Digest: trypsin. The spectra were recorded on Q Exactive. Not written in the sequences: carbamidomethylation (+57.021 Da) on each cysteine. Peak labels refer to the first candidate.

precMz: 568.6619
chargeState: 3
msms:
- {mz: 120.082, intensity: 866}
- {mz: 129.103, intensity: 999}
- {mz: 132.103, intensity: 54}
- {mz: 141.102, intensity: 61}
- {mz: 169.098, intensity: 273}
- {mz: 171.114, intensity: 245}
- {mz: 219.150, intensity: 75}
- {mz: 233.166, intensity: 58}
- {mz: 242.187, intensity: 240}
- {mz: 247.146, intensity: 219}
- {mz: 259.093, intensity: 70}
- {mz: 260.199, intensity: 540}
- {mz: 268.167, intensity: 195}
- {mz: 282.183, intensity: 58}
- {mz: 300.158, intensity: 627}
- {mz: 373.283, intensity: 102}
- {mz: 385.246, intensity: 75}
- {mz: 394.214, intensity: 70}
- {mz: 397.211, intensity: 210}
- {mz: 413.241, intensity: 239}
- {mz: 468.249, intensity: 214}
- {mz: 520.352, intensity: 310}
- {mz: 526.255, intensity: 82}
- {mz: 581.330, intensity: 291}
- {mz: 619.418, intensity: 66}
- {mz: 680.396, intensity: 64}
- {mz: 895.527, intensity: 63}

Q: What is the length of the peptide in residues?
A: Its length is 15 residues.

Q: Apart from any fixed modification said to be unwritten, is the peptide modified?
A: None.

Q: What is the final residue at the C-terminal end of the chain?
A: Leucine or isoleucine, symbol L/I.

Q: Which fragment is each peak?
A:
120.082: immonium F
132.103: y1
141.102: PA-CO internal
169.098: PA internal
171.114: b2
219.150: FV-CO internal
242.187: y2-H2O
247.146: FV internal
259.093: EE internal
260.199: y2
268.167: PAV internal
282.183: IPA internal
300.158: b3
373.283: y3
385.246: a4
394.214: FVF internal
397.211: GEIP internal
413.241: b4
520.352: y4
526.255: PAVEE internal
581.330: b6
619.418: y5
680.396: b7
895.527: y7

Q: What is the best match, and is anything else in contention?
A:
  IGEIPAVEEFVFLKL, 99%

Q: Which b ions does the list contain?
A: b2, b3, b4, b6 and b7.

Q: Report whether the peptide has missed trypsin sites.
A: The missed-cleavage count is 1, with no cut after K14.